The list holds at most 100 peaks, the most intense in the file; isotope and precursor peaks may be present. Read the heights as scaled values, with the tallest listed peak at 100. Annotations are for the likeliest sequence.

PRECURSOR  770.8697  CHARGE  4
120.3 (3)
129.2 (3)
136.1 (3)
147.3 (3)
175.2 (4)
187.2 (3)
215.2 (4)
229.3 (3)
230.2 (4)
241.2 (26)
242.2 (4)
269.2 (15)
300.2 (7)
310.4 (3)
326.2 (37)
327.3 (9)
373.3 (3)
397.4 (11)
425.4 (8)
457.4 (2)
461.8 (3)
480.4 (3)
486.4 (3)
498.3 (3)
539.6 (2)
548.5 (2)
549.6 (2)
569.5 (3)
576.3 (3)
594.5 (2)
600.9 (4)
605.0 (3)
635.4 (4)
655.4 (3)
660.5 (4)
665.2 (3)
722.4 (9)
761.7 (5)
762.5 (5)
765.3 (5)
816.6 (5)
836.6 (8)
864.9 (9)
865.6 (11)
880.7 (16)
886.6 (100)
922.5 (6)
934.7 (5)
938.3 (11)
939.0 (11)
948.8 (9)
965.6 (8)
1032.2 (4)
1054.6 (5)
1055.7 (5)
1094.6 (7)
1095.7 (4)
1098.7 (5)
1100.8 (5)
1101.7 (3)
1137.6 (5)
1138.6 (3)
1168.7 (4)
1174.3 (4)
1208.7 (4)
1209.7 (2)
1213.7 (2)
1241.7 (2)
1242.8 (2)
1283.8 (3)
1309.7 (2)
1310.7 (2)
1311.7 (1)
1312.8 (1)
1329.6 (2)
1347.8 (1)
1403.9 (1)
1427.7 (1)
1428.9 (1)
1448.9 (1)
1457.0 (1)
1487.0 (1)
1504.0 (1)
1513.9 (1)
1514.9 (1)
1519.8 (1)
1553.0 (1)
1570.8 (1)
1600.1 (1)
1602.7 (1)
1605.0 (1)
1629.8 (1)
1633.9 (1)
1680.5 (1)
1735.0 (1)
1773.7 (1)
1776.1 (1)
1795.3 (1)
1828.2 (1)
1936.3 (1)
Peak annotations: 120.3: imm(F) | 136.1: imm(Y) | 175.2: y1+ | 241.2: a2+ | 269.2: b2+ | 326.2: b3+ | 397.4: a4+ | 425.4: b4+ | 461.8: y7++ | 498.3: y3+ | 569.5: y9++ | 605.0: y10++ | 655.4: y11++ | 722.4: y5+ | 836.6: y15++ | 886.6: b16++ | 922.5: y7+ | 938.3: y25+++ | 965.6: y17-H2O++ | 1032.2: y18++ | 1100.8: y19++ | 1137.6: y9+ | 1138.6: y9+ isotope | 1174.3: y20++ | 1208.7: y10+ | 1209.7: y10+ isotope | 1309.7: y11+ | 1310.7: y11+ isotope | 1570.8: y14+
Candidate sequences: {"[Delta:H(2)C(2)]-ELGVPIVM[Oxidation]HDYLTGGFTANTSLSHYC[Carbamidomethyl]R": "70%", "[Delta:H(2)C(2)]-ELGVPIVMH[Oxidation]DYLTGGFTANTSLSHYC[Carbamidomethyl]R": "15%"}
Localization is not certain.
Taxon: Arabidopsis thaliana

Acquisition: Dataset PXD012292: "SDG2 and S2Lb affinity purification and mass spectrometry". The sample was prepared from Arabidopsis thaliana. The proteins underwent trypsin digestion. The peptides were measured on Orbitrap Fusion. MS2 resolution: low (0.5 m/z tolerance).